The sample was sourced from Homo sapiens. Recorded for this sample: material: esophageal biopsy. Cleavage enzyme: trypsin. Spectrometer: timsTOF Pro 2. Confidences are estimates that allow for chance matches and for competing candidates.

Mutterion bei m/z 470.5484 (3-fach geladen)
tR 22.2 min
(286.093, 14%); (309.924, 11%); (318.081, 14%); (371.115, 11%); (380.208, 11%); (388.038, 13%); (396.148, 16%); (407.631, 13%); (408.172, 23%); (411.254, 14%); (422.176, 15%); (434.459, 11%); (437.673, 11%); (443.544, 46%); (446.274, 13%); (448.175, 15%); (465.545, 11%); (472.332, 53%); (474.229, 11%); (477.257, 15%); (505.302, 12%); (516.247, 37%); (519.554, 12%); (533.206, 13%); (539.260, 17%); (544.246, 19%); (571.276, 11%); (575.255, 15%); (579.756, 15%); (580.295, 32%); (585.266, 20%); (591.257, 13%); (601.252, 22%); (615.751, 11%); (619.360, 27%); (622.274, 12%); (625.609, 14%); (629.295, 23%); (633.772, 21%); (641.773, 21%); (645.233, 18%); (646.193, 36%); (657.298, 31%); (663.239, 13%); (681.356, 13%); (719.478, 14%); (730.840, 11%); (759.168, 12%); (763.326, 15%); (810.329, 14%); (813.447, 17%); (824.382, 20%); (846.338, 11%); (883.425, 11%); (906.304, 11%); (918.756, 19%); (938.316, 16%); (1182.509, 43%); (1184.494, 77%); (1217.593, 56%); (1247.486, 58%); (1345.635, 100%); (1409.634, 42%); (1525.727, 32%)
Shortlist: none found
Precursor neutral mass: 1408.623 Da